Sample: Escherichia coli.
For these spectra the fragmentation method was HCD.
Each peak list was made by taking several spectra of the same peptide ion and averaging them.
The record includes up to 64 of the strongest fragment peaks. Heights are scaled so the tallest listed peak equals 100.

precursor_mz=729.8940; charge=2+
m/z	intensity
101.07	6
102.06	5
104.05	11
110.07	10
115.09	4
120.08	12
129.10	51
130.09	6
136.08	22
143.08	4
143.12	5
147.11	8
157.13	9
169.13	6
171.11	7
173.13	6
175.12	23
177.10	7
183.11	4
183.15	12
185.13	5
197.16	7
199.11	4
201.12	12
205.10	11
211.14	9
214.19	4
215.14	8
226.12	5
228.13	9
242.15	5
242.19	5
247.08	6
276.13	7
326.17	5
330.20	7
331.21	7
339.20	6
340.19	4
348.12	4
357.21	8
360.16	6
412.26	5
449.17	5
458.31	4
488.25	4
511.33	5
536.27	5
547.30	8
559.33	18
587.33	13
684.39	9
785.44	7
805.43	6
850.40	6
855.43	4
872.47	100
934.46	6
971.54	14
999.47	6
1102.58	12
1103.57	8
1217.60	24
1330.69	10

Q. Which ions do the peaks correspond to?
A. y1 +R = 175.12, y4 +C(+71.04)VV = 547.30, y7 +PVE = 872.47, y8 +V = 971.54, y9 +M = 1102.58, y10 +D = 1217.60, y11 +L = 1330.69, b2 +KL = 242.19, b3 +D = 357.21, b4 +M = 488.25, b5 +V = 587.33, y7-17 = 855.43, b3-18 = 339.20, b3-17 = 340.19, a2 = 214.19, a5 = 559.33, int. DM = 247.08, int. PVE = 326.17, int. LDM = 360.16, immonium E = 102.06, immonium M = 104.05, y9 M+1 = 1103.57

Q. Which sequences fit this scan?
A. KLDMVPVEC(+71.04)VVR
Chance of being right: 0.99
Could also be: -